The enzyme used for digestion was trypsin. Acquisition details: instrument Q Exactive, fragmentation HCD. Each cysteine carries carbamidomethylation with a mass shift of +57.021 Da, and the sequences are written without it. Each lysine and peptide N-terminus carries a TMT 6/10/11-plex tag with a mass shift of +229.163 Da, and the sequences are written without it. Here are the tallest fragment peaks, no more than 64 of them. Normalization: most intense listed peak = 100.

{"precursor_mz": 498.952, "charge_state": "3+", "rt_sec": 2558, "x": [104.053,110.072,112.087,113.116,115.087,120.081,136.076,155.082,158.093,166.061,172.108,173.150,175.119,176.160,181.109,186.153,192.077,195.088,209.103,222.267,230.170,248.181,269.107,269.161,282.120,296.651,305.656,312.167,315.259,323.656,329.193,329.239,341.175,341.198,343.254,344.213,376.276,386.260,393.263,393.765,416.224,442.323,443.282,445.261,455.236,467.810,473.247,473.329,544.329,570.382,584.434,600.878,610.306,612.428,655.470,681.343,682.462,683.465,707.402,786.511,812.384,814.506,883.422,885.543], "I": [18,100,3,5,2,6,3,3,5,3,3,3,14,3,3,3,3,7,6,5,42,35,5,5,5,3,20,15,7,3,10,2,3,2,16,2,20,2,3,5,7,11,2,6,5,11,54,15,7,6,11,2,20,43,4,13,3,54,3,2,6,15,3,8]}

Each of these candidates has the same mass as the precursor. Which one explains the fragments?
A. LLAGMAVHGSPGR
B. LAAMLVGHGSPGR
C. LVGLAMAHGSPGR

Best fit: C

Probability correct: 99%
Fragment assignments: 104.053 -> immonium M; 110.072 -> immonium H; 112.087 -> immonium R-NH3; 155.082 -> int(PG); 158.093 -> y(1)-NH3; 175.119 -> y(1); 181.109 -> int(AH-CO); 195.088 -> int(HG); 209.103 -> int(AH); 230.170 -> tag ion; 282.120 -> int(HGS); 296.651 -> y(6)-H2O++; 305.656 -> y(6)++; 312.167 -> y(3)-NH3; 315.259 -> a(1); 329.193 -> y(3); 341.175 -> y(7)++; 343.254 -> b(1); 416.224 -> y(4); 442.323 -> b(2); 455.236 -> y(5)-H2O; 473.247 -> y(5); 584.434 -> a(4); 610.306 -> y(6); 612.428 -> b(4); 655.470 -> a(5); 681.343 -> y(7); 683.465 -> b(5); 786.511 -> a(6); 812.384 -> y(8); 814.506 -> b(6); 883.422 -> y(9); 885.543 -> b(7)